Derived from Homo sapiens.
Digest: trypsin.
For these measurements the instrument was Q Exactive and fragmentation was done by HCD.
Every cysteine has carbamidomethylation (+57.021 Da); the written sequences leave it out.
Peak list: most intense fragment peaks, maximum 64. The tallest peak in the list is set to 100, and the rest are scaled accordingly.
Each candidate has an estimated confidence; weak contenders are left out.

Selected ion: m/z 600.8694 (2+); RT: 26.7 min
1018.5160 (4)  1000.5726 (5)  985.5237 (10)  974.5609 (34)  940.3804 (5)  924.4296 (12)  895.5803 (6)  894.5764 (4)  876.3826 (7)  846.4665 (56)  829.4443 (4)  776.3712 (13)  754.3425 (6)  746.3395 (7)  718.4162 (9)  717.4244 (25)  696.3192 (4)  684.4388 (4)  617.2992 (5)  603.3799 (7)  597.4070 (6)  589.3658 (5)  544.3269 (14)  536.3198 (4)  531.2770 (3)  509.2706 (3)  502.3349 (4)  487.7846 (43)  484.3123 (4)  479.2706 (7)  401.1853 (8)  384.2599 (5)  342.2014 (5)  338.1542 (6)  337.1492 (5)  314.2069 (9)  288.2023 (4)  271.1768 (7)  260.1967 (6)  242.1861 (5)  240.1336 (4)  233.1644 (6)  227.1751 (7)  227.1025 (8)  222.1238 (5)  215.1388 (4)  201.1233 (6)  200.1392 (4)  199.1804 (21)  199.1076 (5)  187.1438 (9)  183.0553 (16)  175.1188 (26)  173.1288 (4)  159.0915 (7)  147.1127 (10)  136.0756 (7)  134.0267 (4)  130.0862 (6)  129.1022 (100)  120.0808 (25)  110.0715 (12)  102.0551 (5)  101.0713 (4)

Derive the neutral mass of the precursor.
With 1.00728 as the proton mass, (m/z − 1.00728) × 2 = 1199.724 Da.

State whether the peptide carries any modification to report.
No reportable modification.

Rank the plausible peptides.
LLKENTTLLR - high

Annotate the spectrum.
102.0551 imm(E)
175.1188 y1
199.1804 a2
227.1751 b2
271.1768 y2-NH3
288.2023 y2
384.2599 y3-NH3
479.2706 y8-NH3^2+
484.3123 b4
487.7846 y8^2+
502.3349 y4
544.3269 y9^2+
603.3799 y5
717.4244 y6
829.4443 y7-NH3
846.4665 y7
974.5609 y8

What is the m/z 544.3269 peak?
Identity of m/z 544.3269: y9^2+ - the last 9 residues (LKENTTLLR), charge 2+.

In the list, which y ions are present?
y1, y2, y4, y5, y6, y7, y8 and y9.